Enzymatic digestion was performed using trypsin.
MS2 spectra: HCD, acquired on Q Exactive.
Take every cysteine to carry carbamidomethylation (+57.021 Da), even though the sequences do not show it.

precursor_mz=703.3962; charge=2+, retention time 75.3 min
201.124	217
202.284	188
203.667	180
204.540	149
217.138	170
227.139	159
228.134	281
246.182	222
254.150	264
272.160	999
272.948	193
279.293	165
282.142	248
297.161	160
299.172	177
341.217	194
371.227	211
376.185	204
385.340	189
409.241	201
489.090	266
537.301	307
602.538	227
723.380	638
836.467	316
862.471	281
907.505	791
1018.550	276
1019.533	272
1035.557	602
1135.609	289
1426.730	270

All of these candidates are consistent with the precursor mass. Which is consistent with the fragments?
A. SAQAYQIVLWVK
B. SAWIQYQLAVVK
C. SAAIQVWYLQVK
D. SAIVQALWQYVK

Answer: D
Matched b and y fragment ions: 1 for A, 1 for B, 2 for C and 9 for D.

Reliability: secure
Peak labels:
y2 +VK: 246.182
y3 +Y: 409.241
y4 +Q: 537.301
y5 +W: 723.380
y6 +L: 836.467
y7 +A: 907.505
y8 +Q: 1035.557
b3 +SAI: 272.160
b4 +V: 371.227
b3-H2O: 254.150
int. VQ: 228.134
int. VQA: 299.172
int. IVQ: 341.217